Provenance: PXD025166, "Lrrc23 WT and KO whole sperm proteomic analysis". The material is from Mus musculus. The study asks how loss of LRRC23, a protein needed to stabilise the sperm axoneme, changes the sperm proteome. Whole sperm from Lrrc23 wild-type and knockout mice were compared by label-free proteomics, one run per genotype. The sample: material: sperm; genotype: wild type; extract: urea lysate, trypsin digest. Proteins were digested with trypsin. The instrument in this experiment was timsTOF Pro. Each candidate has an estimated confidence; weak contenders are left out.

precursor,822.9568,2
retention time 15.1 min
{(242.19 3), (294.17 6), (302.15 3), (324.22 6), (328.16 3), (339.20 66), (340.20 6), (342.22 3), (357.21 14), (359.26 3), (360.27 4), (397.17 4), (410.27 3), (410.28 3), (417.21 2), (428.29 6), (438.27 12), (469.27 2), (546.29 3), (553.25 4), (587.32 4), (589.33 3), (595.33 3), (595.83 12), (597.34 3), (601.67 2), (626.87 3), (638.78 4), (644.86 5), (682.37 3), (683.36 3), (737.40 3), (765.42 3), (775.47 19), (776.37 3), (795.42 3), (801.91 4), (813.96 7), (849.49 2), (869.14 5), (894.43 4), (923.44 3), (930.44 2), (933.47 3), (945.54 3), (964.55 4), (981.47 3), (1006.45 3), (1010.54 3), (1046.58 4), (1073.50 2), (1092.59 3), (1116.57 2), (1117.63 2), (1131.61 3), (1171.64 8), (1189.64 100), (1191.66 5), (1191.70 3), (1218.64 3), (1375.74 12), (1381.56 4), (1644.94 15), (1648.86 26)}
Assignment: [Carbamidomethyl]-VLSVPESTPFTAVLK (prob. 0.40) or something unlisted (prob. 0.60)
Measured neutral mass: 1643.899 Da
Peaks accounted for:
{(242.19 3) a2, (294.17 6) ?, (302.15 3) ?, (324.22 6) ?, (328.16 3) ?, (339.20 66) b3-H2O, (340.20 6) ?, (342.22 3) ?, (357.21 14) b3, (359.26 3) ?, (360.27 4) ?, (397.17 4) ?, (410.27 3) ?, (410.28 3) ?, (417.21 2) PFTA internal, (428.29 6) ?, (438.27 12) b4-H2O, (469.27 2) ?, (546.29 3) ?, (553.25 4) ?, (587.32 4) ?, (589.33 3) ?, (595.33 3) y11++, (595.83 12) ?, (597.34 3) ?, (601.67 2) ?, (626.87 3) ?, (638.78 4) ?, (644.86 5) y12++, (682.37 3) b6, (683.36 3) ?, (737.40 3) ?, (765.42 3) ?, (775.47 19) y7, (776.37 3) ?, (795.42 3) ?, (801.91 4) ?, (813.96 7) precursor-H2O++, (849.49 2) ?, (869.14 5) ?, (894.43 4) ?, (923.44 3) ?, (930.44 2) ?, (933.47 3) ?, (945.54 3) y9-H2O, (964.55 4) ?, (981.47 3) ?, (1006.45 3) ?, (1010.54 3) ?, (1046.58 4) ?, (1073.50 2) ?, (1092.59 3) y10, (1116.57 2) ?, (1117.63 2) ?, (1131.61 3) ?, (1171.64 8) y11-H2O, (1189.64 100) y11, (1191.66 5) ?, (1191.70 3) ?, (1218.64 3) ?, (1375.74 12) y13, (1381.56 4) ?, (1644.94 15) ?, (1648.86 26) ?}